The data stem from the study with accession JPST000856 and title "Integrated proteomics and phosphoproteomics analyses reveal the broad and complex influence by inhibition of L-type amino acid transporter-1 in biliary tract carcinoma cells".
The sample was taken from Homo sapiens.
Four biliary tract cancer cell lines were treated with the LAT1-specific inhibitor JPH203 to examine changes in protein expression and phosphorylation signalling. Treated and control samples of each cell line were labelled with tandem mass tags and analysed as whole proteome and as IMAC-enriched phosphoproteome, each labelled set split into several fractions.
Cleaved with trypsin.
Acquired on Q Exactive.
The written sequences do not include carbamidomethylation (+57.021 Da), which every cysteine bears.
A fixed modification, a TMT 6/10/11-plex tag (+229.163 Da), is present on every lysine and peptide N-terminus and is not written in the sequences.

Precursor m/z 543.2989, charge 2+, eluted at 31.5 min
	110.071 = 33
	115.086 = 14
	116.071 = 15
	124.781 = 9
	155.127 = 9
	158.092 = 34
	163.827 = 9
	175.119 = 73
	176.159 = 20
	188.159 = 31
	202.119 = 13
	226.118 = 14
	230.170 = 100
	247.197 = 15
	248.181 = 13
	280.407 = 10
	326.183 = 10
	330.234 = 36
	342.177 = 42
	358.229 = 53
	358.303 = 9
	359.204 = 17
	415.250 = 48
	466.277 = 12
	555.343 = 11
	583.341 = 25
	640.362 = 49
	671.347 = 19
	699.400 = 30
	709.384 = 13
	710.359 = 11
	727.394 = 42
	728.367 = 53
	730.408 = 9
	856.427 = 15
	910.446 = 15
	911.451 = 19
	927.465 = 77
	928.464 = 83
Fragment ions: {"y1-NH3": 158.092, "y1": 175.119, "int GPA": 226.118, "intact tag": 230.170, "a1": 330.234, "y3-NH3": 342.177, "b1": 358.229, "y3": 359.204, "b2": 415.250, "a4": 555.343, "b4": 583.341, "b5": 640.362, "y7": 671.347, "a6": 699.400, "b6-H2O": 709.384, "b6": 727.394, "y8": 728.367}
Putative peptide: QGPAGSPSR 0.99
Modifications: only the fixed ones; Monoisotopic mass: 1084.5828 Da; Explained intensity: 59%; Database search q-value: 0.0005; From protein: Telomere length regulation protein TEL2 homolog (TELO2, Q9Y4R8); Observed mass: 1084.583 Da; Order not fixed by the main ion series: P3-A4, P7-S8